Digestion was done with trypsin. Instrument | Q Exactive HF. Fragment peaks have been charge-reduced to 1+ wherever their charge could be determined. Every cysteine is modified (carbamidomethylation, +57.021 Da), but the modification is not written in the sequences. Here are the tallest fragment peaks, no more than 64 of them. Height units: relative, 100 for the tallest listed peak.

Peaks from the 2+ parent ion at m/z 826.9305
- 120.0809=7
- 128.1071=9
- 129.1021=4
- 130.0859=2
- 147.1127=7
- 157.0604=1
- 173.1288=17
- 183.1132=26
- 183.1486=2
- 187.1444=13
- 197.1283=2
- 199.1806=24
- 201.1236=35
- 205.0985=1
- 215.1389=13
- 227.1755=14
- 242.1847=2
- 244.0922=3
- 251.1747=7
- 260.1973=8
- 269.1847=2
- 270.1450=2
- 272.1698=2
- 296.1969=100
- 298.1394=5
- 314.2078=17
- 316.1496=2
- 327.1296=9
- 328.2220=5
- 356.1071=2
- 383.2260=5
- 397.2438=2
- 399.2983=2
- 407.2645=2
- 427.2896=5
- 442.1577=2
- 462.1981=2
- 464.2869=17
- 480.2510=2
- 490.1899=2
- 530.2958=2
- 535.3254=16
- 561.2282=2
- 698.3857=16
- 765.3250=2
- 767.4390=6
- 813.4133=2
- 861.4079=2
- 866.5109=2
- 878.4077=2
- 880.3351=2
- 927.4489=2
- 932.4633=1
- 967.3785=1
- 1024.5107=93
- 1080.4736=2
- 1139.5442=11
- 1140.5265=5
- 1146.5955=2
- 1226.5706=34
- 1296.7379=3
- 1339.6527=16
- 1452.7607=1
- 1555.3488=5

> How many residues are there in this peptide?
15 residues long.

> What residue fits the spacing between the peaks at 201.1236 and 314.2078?
The distance between the peaks is 113.0842, which fits the residue mass of leucine or isoleucine (L/I), 113.0841.

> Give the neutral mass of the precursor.
1651.846 Da; that is (m/z − 1.00728) times 2.

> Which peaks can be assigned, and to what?
y1 +K (147.1127), y2 +L (260.1973), y3 +F (407.2645), y4 +G (464.2869), y5 +A (535.3254), y6 +Y (698.3857), y7 +D (813.4133), y8 +N (927.4489), y9 +P (1024.5107), y10 +D (1139.5442), y11 +S (1226.5706), y12 +L (1339.6527), b2 +VT (201.1236), b3 +I (314.2078), b4 +L (427.2896), y1-H2O (129.1021), y1-NH3 (130.0859), y2-H2O (242.1847), b2-H2O (183.1132), b3-H2O (296.1969), a2 (173.1288), a4 (399.2983), internal TI-CO (187.1444), internal TI-H2O (197.1283), internal IL-CO (199.1806), internal GF (205.0985), internal TI (215.1389), internal IL (227.1755), internal LSD-H2O (298.1394), internal LSD (316.1496), internal DPN (327.1296), internal TIL (328.2220), internal DPND (442.1577), internal PNDY (490.1899), internal PNDYA (561.2282), Imm-F (120.0809)

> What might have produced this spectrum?
VTILSDPNDYAGFLK
Assignment confidence: high
Could also be: n/a

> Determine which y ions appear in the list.
y1, y2, y3, y4, y5, y6, y7, y8, y9, y10, y11 and y12.